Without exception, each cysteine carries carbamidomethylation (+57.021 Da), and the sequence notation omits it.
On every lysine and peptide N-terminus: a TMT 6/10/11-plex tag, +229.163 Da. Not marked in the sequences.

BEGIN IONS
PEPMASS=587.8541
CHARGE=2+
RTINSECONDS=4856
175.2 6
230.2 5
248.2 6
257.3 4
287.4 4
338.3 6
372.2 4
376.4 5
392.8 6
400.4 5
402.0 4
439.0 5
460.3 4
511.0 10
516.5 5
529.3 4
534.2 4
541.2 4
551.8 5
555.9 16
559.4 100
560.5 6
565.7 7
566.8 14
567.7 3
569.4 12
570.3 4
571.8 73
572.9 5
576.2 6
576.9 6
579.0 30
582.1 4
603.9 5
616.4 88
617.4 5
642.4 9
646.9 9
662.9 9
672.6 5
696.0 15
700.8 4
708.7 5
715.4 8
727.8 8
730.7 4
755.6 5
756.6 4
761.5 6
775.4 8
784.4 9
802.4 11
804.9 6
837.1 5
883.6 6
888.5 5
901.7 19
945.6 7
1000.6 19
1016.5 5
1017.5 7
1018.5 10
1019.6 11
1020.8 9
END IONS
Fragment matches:
175.2 → y1
257.3 → y2-NH3
372.2 → a2
400.4 → b2
460.3 → y4
559.4 → y5
560.5 → y5 isotope
579.0 → precursor-H2O(2+)
616.4 → b4
617.4 → b4 isotope
715.4 → b5
775.4 → y7
784.4 → b6-H2O
802.4 → b6
883.6 → b7-H2O
888.5 → y8
1000.6 → b8
Likeliest peptide: GLTDVSVVR 0.99
PTMs: only the fixed ones
Molecular formula: C48[13C]4H92N13[15N]O16
Precursor mass error: +1.4 ppm
Share of listed intensity explained: 45%
Bond coverage: 6 of 8
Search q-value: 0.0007
From protein: Ribosome maturation protein SBDS (PAPYR_10528, A0ABQ8U9J8)
Position in protein: 12-20
Protein's organism: Paratrimastix pyriformis
Neutral mass: 1173.694 Da
Residues the ladder does not order: T3-D4

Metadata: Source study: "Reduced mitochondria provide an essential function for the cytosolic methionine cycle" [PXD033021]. Organism: Paratrimastix pyriformis. Sample details: material: cells; tmt channels: differential centrifugation subcellular fractions (LOPIT). For digestion, trypsin was used. Spectra were recorded on Orbitrap Fusion using CID fragmentation. Expect fragment mass errors of up to 0.5 m/z.